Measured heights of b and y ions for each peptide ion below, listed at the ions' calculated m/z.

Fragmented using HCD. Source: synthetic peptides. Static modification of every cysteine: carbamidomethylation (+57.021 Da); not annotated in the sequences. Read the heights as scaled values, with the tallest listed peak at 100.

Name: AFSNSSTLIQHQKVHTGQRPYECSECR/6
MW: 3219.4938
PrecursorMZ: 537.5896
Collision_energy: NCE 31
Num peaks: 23
175.119 11 y1
219.113 37 b2
276.116 3 y4++
306.145 9 b3
335.150 40 y2
420.188 5 b4
464.192 15 y3
507.220 13 b5
551.224 11 y4
560.572 20 y13+++
636.293 10 y15+++
657.826 100 b12++
678.979 8 y16+++
721.301 19 y11++
724.666 53 y17+++
767.352 18 y18+++
771.825 35 y12++
805.046 41 y19+++
840.354 26 y13++
842.741 10 y20+++
889.888 10 y14++
953.936 7 y15++
1017.965 6 y16++

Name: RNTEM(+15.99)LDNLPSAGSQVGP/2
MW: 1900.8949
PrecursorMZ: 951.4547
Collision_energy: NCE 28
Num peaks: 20
116.071 14 y1
173.092 19 y2
272.160 10 y3
501.242 4 b4
552.261 21 b9++
648.277 6 b5
708.333 7 b13++
751.849 5 b14++
761.361 7 b6
799.394 30 y9
865.412 8 b16++
876.388 11 b7
990.431 17 b8
1103.515 100 b9
1287.600 6 b11
1358.637 9 b12
1415.658 6 b13
1502.690 4 b14
1630.749 6 b15
1631.758 5 y16

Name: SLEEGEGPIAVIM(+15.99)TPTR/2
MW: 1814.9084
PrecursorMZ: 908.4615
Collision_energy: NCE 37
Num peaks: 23
175.119 33 y1
201.123 100 b2
276.167 2 y2
330.166 38 b3
373.219 68 y3
459.209 5 b4
474.267 38 y4
516.230 6 b5
557.818 2 y10++
621.302 34 y5
645.273 3 b6
702.294 4 b7
734.387 67 y6
833.455 53 y7
904.492 81 y8
912.431 1 b9
1017.576 17 y9
1114.629 43 y10
1171.650 46 y11
1300.693 8 y12
1357.714 15 y13
1486.757 5 y14
1615.800 1 y15

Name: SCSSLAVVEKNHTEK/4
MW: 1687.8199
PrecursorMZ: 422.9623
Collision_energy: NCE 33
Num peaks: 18
147.113 100 y1
248.070 49 b2
276.155 23 y2
335.102 5 b3
377.203 33 y3
378.704 24 y6++
422.134 8 b4
423.238 67 y11+++
443.225 29 y7++
492.759 83 y8++
514.262 31 y4
542.293 62 y9++
577.812 33 y10++
628.305 50 y5
634.354 9 y11++
756.400 44 y6
885.442 50 y7
984.511 26 y8

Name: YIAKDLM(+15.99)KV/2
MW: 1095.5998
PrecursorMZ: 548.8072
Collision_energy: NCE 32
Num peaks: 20
118.086 3 y1
246.181 27 y2
277.155 49 b2
348.192 7 b3
375.215 5 y6++
393.217 11 y3
410.733 23 y7++
426.220 1 b7++
467.276 28 y8++
476.287 2 b4
490.268 4 b8++
506.301 10 y4
591.314 11 b5
621.328 20 y5
704.398 17 b6
749.423 22 y6
820.460 100 y7
851.433 10 b7
933.544 10 y8
979.528 2 b8

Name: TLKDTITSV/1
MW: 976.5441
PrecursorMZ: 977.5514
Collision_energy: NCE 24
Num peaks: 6
458.261 32 b4
559.309 36 b5
672.393 100 b6
763.420 23 y7
773.440 50 b7
860.472 52 b8

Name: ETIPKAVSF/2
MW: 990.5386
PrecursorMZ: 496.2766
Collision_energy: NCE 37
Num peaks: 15
166.086 100 y1
231.098 29 b2
253.118 59 y2
324.689 18 y6++
344.182 1 b3
352.187 2 y3
370.221 1 b7++
423.224 5 y4
551.319 18 y5
569.329 1 b5
640.366 4 b6
648.372 78 y6
739.435 2 b7
761.456 6 y7
826.467 1 b8